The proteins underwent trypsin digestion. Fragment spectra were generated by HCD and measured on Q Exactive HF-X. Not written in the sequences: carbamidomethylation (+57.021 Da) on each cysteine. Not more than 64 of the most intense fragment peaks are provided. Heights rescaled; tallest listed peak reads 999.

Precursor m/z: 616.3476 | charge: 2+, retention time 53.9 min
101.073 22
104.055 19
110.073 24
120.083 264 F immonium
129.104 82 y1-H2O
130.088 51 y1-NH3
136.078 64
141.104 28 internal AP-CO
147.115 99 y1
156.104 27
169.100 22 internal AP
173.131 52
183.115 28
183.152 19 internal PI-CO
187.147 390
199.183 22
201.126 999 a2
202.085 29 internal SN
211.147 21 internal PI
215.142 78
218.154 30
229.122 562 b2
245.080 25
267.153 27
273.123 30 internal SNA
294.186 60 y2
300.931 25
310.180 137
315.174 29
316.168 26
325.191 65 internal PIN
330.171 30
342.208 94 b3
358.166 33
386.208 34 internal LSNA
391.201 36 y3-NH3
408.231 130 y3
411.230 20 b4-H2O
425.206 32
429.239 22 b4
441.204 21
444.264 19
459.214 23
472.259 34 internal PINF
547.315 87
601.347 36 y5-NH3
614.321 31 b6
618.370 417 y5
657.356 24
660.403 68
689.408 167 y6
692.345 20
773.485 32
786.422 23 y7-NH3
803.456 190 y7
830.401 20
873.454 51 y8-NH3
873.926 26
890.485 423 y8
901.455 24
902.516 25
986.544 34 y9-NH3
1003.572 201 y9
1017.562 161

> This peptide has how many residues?
It contains 11 residues.

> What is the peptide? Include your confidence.
DILSNAPINFK
How sure: 0.99
Not ruled out: none

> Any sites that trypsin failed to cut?
Zero missed sites.

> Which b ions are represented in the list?
b2, b3, b4 and b6.

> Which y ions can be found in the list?
y1, y2, y3, y5, y6, y7, y8 and y9.